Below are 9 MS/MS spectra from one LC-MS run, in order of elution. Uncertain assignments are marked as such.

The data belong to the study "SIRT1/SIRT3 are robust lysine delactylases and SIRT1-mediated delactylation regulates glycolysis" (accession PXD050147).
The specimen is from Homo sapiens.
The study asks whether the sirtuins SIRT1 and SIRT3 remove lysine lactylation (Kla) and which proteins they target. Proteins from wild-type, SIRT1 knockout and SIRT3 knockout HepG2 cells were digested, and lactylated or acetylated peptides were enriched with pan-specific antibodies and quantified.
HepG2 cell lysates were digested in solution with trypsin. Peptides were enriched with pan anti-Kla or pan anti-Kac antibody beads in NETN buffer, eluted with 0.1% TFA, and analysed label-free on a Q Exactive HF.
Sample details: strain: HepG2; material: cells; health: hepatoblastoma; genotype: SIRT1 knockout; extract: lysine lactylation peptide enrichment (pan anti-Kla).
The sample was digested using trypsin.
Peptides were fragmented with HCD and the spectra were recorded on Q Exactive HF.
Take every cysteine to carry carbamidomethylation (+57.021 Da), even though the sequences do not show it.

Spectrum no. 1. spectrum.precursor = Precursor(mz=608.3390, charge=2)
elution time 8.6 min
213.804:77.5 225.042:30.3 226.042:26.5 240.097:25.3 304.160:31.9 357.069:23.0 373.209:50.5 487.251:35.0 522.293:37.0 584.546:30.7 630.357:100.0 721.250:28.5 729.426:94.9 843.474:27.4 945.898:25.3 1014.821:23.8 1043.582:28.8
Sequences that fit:
1. TANK[Lactyl]VTRPEK, weak
Interpreted peaks: [(373.209, "y3"), (487.251, "b4"), (522.293, "y8^2"), (630.357, "y5"), (729.426, "y6"), (843.474, "b7"), (1043.582, "y8")]

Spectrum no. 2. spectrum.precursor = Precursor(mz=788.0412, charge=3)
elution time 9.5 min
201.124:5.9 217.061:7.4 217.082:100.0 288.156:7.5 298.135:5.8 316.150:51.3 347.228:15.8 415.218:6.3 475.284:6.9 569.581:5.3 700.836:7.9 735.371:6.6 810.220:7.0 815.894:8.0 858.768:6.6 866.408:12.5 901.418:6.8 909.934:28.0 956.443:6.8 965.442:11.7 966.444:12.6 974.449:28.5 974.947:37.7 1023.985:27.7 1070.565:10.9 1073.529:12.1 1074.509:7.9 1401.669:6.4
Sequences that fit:
1. SEVVESTTESQDKENSHQK[Lactyl]K, moderate
2. SEVVESTTESQDKENSHQKK[Lactyl], very weak
Too few site-determining ions to place the modification firmly.
Interpreted peaks for the first candidate: [(217.082, "b2"), (288.156, "a3"), (298.135, "b3-18"), (316.150, "b3"), (347.228, "y2"), (415.218, "b4"), (475.284, "y3"), (700.836, "y11^2"), (815.894, "y13^2"), (866.408, "y14^2"), (901.418, "y15-17^2"), (909.934, "y15^2"), (965.442, "y16-18^2"), (974.449, "y16^2"), (974.947, "y16^2 M+1"), (1023.985, "y17^2"), (1070.565, "y8"), (1073.529, "y18^2")]

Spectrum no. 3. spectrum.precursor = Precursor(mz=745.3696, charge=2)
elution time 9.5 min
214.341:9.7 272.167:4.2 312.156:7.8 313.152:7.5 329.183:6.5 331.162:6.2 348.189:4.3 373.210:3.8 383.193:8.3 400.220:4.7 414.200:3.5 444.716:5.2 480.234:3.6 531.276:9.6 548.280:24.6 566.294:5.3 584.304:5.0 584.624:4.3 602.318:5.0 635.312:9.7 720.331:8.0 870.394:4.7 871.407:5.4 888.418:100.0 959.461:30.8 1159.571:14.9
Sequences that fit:
1. TTQK[Lactyl]APAGDGSQTR, weak
Interpreted peaks: [(313.152, "b3-18"), (329.183, "int(QK[Lactyl])"), (331.162, "b3"), (400.220, "int(QK[Lactyl]A)"), (444.716, "y9^2"), (480.234, "y10^2"), (531.276, "b4"), (548.280, "y5"), (584.304, "b5-18"), (602.318, "b5"), (635.312, "y12-18^2"), (720.331, "y7"), (870.394, "y9-18"), (871.407, "y9-17"), (888.418, "y9"), (959.461, "y10"), (1159.571, "y11")]

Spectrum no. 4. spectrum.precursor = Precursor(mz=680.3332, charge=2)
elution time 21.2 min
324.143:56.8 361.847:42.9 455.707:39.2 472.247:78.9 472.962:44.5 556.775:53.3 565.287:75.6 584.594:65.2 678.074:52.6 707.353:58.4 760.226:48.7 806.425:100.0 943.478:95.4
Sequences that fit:
1. TEWHVEK[Lactyl]SSGK, very weak
Interpreted peaks: [(324.143, "int(WH)"), (472.247, "y8^2"), (556.775, "y9-17^2"), (565.287, "y9^2"), (707.353, "y6"), (806.425, "y7"), (943.478, "y8")]

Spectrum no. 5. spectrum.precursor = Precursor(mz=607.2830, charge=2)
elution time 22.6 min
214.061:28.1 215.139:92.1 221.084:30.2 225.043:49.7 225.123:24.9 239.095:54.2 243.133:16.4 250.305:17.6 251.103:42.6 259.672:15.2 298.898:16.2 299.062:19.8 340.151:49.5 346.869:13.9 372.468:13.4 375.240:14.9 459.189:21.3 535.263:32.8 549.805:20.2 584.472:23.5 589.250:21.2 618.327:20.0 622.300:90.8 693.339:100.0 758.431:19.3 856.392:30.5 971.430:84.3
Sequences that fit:
1. EIDYASCK[Lactyl]R, strong
Interpreted peaks: [(215.139, "a2"), (225.123, "b2-18"), (243.133, "b2"), (340.151, "b3-18"), (375.240, "y2"), (535.263, "y3"), (622.300, "y4"), (693.339, "y5"), (856.392, "y6"), (971.430, "y7")]

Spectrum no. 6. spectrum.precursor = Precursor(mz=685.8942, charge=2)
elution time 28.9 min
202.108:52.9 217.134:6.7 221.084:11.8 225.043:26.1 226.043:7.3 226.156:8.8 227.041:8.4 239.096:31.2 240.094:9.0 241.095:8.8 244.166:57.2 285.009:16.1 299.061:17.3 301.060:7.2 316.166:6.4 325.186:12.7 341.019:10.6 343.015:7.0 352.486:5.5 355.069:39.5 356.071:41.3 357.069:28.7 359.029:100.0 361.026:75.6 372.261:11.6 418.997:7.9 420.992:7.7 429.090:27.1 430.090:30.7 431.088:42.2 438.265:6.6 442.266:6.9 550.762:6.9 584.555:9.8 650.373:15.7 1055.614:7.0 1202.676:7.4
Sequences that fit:
1. APFQNK[Lactyl]QLKPK, weak
Interpreted peaks: [(226.156, "y2-18"), (244.166, "y2"), (316.166, "b3"), (372.261, "y3"), (650.373, "y10^2"), (1055.614, "y8"), (1202.676, "y9")]

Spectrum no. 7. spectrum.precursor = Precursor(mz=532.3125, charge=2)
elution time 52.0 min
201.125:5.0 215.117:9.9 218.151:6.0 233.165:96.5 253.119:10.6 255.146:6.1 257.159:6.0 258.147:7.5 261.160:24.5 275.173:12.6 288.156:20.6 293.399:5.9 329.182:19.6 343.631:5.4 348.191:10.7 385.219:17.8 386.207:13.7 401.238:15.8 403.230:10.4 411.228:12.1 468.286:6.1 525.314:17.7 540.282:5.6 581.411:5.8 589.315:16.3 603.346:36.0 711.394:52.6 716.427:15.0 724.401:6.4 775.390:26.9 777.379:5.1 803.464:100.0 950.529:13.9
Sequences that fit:
1. LFSLK[Lactyl]QQK, moderate
Interpreted peaks: [(201.125, "int(SL)"), (233.165, "a2"), (257.159, "y2-18"), (258.147, "y2-17"), (261.160, "b2"), (275.173, "y2"), (329.182, "int(K[Lactyl]Q)"), (348.191, "b3"), (385.219, "y3-18"), (386.207, "y3-17"), (401.238, "int(SLK[Lactyl])"), (403.230, "y3"), (603.346, "y4"), (716.427, "y5"), (803.464, "y6"), (950.529, "y7")]

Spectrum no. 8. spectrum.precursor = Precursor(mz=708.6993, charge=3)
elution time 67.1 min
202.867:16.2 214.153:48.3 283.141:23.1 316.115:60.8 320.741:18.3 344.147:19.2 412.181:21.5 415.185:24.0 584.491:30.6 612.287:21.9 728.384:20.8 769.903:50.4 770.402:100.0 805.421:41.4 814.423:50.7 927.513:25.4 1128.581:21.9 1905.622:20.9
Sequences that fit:
1. ADEVVAPGQEK[Lactyl]ISSLSGAHR selected as M+1, weak
Interpreted peaks: [(283.141, "int(PGQ)"), (316.115, "b3"), (344.147, "int(DEV)"), (415.185, "b4"), (769.903, "y14^2"), (770.402, "y14^2 M+1"), (805.421, "y15^2"), (814.423, "y8"), (927.513, "y9")]

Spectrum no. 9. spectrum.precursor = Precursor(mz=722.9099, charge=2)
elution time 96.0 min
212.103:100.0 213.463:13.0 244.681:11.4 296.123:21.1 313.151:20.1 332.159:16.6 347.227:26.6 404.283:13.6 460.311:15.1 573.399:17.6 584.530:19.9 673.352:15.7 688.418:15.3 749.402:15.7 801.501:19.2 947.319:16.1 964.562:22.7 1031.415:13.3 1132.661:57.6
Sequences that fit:
1. NPTPAYLDLLK[Lactyl]K, strong
Interpreted peaks: [(212.103, "b2"), (296.123, "b3-17"), (313.151, "b3"), (332.159, "int(PAY)"), (347.227, "y2"), (460.311, "y3"), (573.399, "y4"), (673.352, "int(PAYLDL)"), (688.418, "y5"), (801.501, "y6"), (964.562, "y7"), (1132.661, "y9")]